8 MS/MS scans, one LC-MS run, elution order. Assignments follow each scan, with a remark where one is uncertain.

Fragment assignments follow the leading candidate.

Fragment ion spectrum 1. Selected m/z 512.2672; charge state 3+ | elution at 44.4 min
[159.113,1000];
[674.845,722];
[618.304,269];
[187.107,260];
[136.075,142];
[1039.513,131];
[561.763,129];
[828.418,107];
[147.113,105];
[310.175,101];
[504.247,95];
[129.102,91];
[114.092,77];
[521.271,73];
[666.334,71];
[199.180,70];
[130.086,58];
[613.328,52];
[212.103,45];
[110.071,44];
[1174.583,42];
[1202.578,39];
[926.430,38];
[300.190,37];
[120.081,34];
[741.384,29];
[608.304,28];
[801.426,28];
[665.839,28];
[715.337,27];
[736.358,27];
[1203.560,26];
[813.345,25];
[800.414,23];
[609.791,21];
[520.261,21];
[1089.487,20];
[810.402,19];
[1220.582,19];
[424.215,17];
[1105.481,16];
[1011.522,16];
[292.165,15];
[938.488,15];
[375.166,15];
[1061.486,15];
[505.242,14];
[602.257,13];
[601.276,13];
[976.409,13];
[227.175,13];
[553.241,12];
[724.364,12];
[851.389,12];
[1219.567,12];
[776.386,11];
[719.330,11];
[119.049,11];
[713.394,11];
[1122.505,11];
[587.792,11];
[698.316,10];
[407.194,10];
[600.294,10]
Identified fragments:
  147.11 y1
  310.18 y2
  424.22 y3
  521.27 y4
  608.30 y5
  736.36 y6
  851.39 y7
  504.25 y8(2+)
  1122.51 y9
  561.76 y9(2+)
  618.30 y10(2+)
  674.85 y11(2+)
  187.11 b2
  300.19 b3
  129.10 y1-H2O
  130.09 y1-NH3
  292.17 y2-H2O
  407.19 y3-NH3
  719.33 y6-NH3
  1105.48 y9-NH3
  553.24 y9-NH3(2+)
  609.79 y10-NH3(2+)
  665.84 y11-H2O(2+)
  666.33 y11-NH3(2+)
  159.11 a2
  199.18 int LI-CO
  212.10 int PN
  227.18 int LI
  375.17 int PNY
  136.08 Imm-Y
Candidate peptides: {"SVLIDRDQSPNYK": "secure"}
Molecular formula: C66H107N19O23
Bonds covered: 11 of 12
Order not fixed by the main ion series: S1-V2

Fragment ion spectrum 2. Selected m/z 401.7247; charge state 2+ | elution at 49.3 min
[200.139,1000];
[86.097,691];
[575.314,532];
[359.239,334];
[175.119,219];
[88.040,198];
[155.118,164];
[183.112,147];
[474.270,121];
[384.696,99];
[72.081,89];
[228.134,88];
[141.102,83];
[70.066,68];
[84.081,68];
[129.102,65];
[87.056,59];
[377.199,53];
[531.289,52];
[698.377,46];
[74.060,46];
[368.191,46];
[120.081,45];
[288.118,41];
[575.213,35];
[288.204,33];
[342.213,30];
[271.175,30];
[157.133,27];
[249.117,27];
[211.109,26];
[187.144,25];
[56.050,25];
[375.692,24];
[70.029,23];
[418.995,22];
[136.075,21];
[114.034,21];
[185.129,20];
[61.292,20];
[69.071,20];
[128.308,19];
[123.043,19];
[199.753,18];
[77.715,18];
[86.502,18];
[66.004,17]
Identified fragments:
  175.12 y1
  288.20 y2
  359.24 y3
  474.27 y4
  575.31 y5
  228.13 b2
  271.18 y2-NH3
  342.21 y3-NH3
  211.11 b2-NH3
  87.06 a1
  200.14 a2
  157.13 int AI-CO
  185.13 int AI
  288.12 int TDA
  74.06 Imm-T
  86.10 Imm-L/I
  88.04 Imm-D
Candidate peptides: {"NITDAIR": "secure"}
Molecular formula: C33H59N11O12
Bonds covered: 5 of 6
Order not fixed by the main ion series: N1-I2

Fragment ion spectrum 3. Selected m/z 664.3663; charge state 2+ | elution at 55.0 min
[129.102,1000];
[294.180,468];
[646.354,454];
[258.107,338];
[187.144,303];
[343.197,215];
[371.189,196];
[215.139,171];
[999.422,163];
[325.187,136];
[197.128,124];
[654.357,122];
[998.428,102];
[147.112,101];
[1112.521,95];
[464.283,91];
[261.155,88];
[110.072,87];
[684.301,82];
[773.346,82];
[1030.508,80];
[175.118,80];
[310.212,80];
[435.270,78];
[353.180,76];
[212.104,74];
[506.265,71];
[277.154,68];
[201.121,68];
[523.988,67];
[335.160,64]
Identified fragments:
  147.11 y1
  294.18 y2
  464.28 y4
  129.10 y1-H2O
  277.15 y2-NH3
Candidate peptides: {"KSSYTLPSGIFK": "probable"}
Molecular formula: C62H98N14O18
Bonds covered: 3 of 11
Order not fixed by the main ion series: K1-S8, G9-I10

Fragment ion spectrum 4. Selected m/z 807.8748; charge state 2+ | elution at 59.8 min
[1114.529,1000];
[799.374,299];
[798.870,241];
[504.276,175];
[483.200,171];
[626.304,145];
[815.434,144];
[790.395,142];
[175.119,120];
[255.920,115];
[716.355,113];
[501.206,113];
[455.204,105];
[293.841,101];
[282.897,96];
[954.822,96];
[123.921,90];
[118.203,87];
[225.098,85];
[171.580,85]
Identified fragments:
  175.12 y1
  504.28 y4
  716.36 y6
  815.43 y7
  1114.53 y10
  626.30 y11(2+)
  501.21 b4
  483.20 b4-H2O
  798.87 prec-H2O(2+)
  225.10 int SH
  799.37 prec-H2O(2+) M+1
Candidate peptides: {"EFSHPSDVPDSLER": "probable"}
Molecular formula: C69H103N19O26
Bonds covered: 6 of 13
Order not fixed by the main ion series: E1-S3, P5-D7, P9-D10, S11-E13

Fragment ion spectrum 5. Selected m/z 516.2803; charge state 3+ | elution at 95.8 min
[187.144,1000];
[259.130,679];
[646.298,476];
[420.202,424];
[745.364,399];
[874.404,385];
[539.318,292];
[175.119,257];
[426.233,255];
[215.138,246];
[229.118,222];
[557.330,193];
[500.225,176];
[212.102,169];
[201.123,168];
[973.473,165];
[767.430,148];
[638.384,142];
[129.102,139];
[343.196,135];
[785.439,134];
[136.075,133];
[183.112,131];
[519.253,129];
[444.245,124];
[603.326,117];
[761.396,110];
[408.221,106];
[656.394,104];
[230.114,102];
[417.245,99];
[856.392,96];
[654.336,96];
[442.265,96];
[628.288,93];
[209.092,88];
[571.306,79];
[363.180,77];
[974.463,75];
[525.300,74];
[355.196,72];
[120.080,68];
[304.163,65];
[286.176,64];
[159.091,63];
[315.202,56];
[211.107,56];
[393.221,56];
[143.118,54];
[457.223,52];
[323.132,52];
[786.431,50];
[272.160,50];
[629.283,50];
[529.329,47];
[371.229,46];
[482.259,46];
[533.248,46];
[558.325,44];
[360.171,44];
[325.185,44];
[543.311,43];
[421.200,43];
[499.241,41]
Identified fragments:
  175.12 y1
  304.16 y2
  229.12 b2
  543.31 b5
  272.16 b5(2+)
  211.11 b2-H2O
  525.30 b5-H2O
  201.12 a2
  159.09 Imm-W
Candidate peptides: {"DISVKWKIDGTER": "favoured", "DISKVWKIDGTER": "outside chance"}
These differ by one swap of neighbours.

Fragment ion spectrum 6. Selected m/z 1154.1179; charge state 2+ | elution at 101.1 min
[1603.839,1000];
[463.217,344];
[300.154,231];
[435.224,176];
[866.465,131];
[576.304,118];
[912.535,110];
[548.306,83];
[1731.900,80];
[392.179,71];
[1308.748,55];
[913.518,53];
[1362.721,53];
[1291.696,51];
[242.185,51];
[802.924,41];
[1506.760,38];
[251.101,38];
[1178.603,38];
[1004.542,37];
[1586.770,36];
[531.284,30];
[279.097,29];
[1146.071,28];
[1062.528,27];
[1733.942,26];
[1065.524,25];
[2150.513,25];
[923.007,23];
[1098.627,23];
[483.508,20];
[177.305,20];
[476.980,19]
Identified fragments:
  1065.52 y9
  1178.60 y10
  1291.70 y11
  1362.72 y12
  1603.84 y15
  866.47 y16(2+)
  923.01 y17(2+)
  1004.54 y18(2+)
  300.15 b3
  463.22 b4
  576.30 b5
  435.22 a4
  548.31 a5
  242.19 int LK
  251.10 int DY-CO
  279.10 int DY
  392.18 int IDY
Candidate peptides: {"AIDYLKPGSAIINTTSINPYR": "probable"}
Molecular formula: C104H167N27O32
Bonds covered: 8 of 20
Order not fixed by the main ion series: A1-D3, P7-S9, N13-R21

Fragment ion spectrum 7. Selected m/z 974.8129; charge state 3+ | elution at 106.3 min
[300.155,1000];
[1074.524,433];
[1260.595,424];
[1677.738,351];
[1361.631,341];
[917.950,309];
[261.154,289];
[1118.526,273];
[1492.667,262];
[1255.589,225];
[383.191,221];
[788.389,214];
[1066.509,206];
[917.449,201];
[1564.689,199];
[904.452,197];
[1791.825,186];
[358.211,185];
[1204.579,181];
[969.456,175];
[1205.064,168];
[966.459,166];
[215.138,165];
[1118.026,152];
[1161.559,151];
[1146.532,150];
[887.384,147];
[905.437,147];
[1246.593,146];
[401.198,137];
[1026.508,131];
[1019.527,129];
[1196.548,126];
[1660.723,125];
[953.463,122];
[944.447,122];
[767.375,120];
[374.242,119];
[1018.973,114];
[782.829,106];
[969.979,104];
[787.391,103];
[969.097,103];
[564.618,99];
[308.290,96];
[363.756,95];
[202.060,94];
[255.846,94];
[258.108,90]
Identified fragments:
  261.15 y2
  374.24 y3
  767.38 y6
  904.45 y7
  1146.53 y10
  1260.60 y12
  1361.63 y13
  1492.67 y14
  1677.74 y16
  969.46 y18(2+)
  1074.52 y20(2+)
  1118.03 y21(2+)
  1161.56 y22(2+)
  1205.06 y23(2+)
  1255.59 y24(2+)
  300.16 b3
  1660.72 y16-NH3
  1196.55 y23-NH3(2+)
  1246.59 y24-H2O(2+)
  215.14 int LT
  358.21 int PIF
  401.20 int GELT
  1118.53 y21(2+) M+1
Candidate peptides: {"IGELTSSSPIFINAMTGGGGQHTYEINK": "secure"}
Molecular formula: C127H200N34O43S
Bonds covered: 16 of 27
Order not fixed by the main ion series: I1-E3, P9-I10, F11-I12, N13-A14, G19-Q21, T23-E25, N27-K28

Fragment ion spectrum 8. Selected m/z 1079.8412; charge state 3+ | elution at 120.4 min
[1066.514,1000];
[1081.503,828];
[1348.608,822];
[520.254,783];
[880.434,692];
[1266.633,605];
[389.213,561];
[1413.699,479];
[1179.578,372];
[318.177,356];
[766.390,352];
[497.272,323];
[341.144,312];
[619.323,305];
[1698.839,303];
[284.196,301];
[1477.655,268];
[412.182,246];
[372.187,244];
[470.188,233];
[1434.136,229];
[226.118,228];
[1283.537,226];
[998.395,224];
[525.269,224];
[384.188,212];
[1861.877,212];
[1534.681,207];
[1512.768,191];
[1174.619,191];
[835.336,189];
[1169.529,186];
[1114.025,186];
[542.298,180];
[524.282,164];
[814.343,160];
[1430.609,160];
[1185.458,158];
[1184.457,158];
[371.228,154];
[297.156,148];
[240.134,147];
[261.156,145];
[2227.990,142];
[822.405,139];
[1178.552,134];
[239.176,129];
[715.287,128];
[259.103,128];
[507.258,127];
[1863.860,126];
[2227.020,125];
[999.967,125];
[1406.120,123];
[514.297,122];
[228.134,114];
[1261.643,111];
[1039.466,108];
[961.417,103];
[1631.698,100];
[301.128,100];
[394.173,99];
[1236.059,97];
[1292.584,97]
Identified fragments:
  261.16 y2
  318.18 y3
  389.21 y4
  520.25 y5
  619.32 y6
  766.39 y7
  880.43 y8
  1066.51 y9
  1179.58 y10
  1266.63 y11
  1413.70 y12
  1512.77 y13
  1698.84 y15
  1861.88 y16
  999.97 y17(2+)
  2227.02 y19
  1114.03 y19(2+)
  1178.55 y20(2+)
  1236.06 y21(2+)
  1348.61 y23(2+)
  1434.14 y25(2+)
  1477.66 y26(2+)
  284.20 b3
  371.23 b4
  542.30 b6
  372.19 y4-NH3
  1169.53 y20-H2O(2+)
  524.28 b6-H2O
  525.27 b6-NH3
  514.30 a6
  226.12 int PQ
  259.10 int SGN
  301.13 int HY
  341.14 int PQD
  470.19 int PQDE
  715.29 int PMHYGE
Candidate peptides: {"GILSGNPQDEPMHYGEVFSLWNFVMAGNK": "secure"}
Molecular formula: C146H213N37O43S2
Bonds covered: 21 of 28
Order not fixed by the main ion series: G1-L3, G5-N6, P7-Q8, P11-M12, G15-E16, N28-K29

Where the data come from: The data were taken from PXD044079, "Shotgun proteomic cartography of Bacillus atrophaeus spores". The origin of the sample is Bacillus atrophaeus ATCC 9372. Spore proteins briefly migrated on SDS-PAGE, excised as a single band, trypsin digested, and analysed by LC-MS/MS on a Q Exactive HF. Experimental condition: strain: ATCC 9372; material: spores; extract: SDS-PAGE single band, trypsin digest. Enzymatic digestion was performed using trypsin. Analysis was carried out on Q Exactive HF.